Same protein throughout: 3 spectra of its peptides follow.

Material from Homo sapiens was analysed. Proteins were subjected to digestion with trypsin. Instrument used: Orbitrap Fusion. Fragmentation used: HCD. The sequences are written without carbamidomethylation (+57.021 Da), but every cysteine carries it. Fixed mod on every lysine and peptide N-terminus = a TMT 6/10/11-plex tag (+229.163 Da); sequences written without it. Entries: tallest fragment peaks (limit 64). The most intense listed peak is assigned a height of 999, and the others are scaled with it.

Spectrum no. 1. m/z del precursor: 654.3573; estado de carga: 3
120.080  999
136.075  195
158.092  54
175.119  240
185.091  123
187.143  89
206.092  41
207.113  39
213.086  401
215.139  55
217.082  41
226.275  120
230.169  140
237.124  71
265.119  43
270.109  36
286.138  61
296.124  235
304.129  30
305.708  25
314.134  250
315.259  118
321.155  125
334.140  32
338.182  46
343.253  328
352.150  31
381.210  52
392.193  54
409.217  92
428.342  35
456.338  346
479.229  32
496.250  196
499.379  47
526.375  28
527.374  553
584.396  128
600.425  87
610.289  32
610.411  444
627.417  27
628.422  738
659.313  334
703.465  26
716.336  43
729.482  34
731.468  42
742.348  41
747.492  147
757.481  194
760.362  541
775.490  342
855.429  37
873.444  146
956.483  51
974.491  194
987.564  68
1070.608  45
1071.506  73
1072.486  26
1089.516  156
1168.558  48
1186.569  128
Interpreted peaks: 175.12: y1+; 338.18: y2+; 409.22: y3+; 496.25: y4+; 659.31: y5+; 760.36: y6+; 873.44: y7+; 974.49: y8+; 1089.52: y9+; 1186.57: y10+; 343.25: b1+; 456.34: b2+; 527.37: b3+; 628.42: b4+; 775.49: b5+; 987.56: b7+; 158.09: y1-NH3+; 321.16: y2-NH3+; 392.19: y3-NH3+; 479.23: y4-NH3+; 742.35: y6-H2O+; 855.43: y7-H2O+; 956.48: y8-H2O+; 1071.51: y9-H2O+; 1072.49: y9-NH3+; 1168.56: y10-H2O+; 610.41: b4-H2O+; 757.48: b5-H2O+; 1070.61: b8-H2O+; 315.26: a1+; 428.34: a2+; 499.38: a3+; 600.43: a4+; 747.49: a5+; 185.09: internal PD-CO; 187.14: internal TL-CO; 213.09: internal PD; 215.14: internal TL; 217.08: internal DT; 237.12: internal TY-CO; 265.12: internal TY; 296.12: internal PDT-H2O; 314.13: internal PDT; 334.14: internal TYS-H2O; 352.15: internal TYS; 120.08: Imm-F; 136.08: Imm-Y; 230.17: intact tag
Proposed sequence: LIATFPDTLTYSAYR (confident)

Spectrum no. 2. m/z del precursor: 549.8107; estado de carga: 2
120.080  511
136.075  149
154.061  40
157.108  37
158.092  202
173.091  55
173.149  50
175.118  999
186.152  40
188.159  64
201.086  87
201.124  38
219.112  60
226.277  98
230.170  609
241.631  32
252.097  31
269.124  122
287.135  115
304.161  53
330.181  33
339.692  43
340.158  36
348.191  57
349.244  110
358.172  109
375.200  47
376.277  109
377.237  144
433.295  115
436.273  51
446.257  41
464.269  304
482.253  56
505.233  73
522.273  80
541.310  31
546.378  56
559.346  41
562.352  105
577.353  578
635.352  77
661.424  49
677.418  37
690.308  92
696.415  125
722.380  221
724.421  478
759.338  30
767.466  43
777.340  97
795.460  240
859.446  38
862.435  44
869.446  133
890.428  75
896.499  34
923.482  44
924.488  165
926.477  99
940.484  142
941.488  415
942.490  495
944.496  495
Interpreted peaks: 175.12: y1+; 304.16: y2+; 375.20: y3+; 522.27: y4+; 635.35: y5+; 722.38: y6+; 377.24: b1+; 464.27: b2+; 577.35: b3+; 724.42: b4+; 795.46: b5+; 924.49: b6+; 157.11: y1-H2O+; 158.09: y1-NH3+; 287.14: y2-NH3+; 358.17: y3-NH3+; 505.23: y4-NH3+; 446.26: b2-H2O+; 559.35: b3-H2O+; 349.24: a1+; 436.27: a2+; 767.47: a5+; 173.09: internal AE-CO; 201.09: internal AE; 201.12: internal SL; 219.11: internal FA; 330.18: internal SLF-H2O; 348.19: internal SLF; 120.08: Imm-F; 230.17: intact tag
Proposed sequence: FSLFAER (confident)

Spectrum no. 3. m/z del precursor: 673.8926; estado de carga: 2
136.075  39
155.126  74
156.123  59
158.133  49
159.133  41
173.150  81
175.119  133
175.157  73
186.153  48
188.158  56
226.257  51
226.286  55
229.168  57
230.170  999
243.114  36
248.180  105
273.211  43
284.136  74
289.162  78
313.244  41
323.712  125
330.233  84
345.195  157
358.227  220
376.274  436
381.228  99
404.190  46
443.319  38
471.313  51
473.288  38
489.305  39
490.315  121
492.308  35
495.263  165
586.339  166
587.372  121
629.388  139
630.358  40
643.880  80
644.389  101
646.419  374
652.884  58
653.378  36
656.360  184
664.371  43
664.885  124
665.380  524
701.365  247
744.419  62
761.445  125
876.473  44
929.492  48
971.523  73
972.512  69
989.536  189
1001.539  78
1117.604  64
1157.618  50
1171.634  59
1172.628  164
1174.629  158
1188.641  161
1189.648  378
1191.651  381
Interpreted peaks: 376.27: y1+; 646.42: y3+; 761.45: y4+; 381.23: y4++; 876.47: y5+; 358.23: b1+; 471.31: b2+; 586.34: b3+; 701.37: b4+; 971.52: b6+; 629.39: y3-NH3+; 744.42: y4-NH3+; 330.23: a1+; 443.32: a2+; 664.89: parent-H2O++; 665.38: parent-NH3++; 230.17: intact tag
Proposed sequence: QIDDNRK (fairly confident)

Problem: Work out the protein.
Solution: Integrin alpha-6 (ITGA6, P23229).

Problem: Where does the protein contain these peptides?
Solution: LIATFPDTLTYSAYR (739-753), QIDDNRK (947-953), FSLFAER (954-960).

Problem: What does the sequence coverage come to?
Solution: covered=29; length=1130 residues; coverage=3%